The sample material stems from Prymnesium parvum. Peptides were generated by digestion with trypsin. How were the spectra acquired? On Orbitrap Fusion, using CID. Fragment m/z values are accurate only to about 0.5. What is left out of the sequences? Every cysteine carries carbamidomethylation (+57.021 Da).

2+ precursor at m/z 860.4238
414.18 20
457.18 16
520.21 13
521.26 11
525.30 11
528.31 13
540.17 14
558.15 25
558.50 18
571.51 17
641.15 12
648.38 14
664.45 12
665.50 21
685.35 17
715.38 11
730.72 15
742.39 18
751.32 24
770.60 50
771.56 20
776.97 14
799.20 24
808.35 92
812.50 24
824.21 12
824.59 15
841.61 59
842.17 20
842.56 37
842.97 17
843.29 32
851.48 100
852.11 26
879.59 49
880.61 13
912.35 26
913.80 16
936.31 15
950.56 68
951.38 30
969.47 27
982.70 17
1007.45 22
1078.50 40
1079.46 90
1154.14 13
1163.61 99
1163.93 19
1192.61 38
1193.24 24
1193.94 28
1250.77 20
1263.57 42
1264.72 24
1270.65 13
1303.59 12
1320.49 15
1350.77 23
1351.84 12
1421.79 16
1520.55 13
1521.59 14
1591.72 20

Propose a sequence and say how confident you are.
KAVASALEAAGSGSSEER (99%)

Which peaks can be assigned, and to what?
precursor-H2O++ 851.48
y8 808.35
y11 1079.46
y10 950.56
b9 841.61
b8 770.60
y9 879.59
y13 1263.57
y12 1192.61
y10 isotope 951.38
b11 969.47
b10 912.35
y13 isotope 1264.72
y7 751.32
y14 1350.77
b8 isotope 771.56
y17 1591.72
a8 742.39
b5 457.18
y15 1421.79
b9-NH3 824.59
y16 isotope 1521.59
b6 528.31
y9 isotope 880.61
b15-NH3 1270.65
y16 1520.55
y4 520.21
y14 isotope 1351.84
y6 664.45

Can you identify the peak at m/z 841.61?
The ion at m/z 841.61 is b9, corresponding to the first 9 residues (KAVASALEA), charge 1+.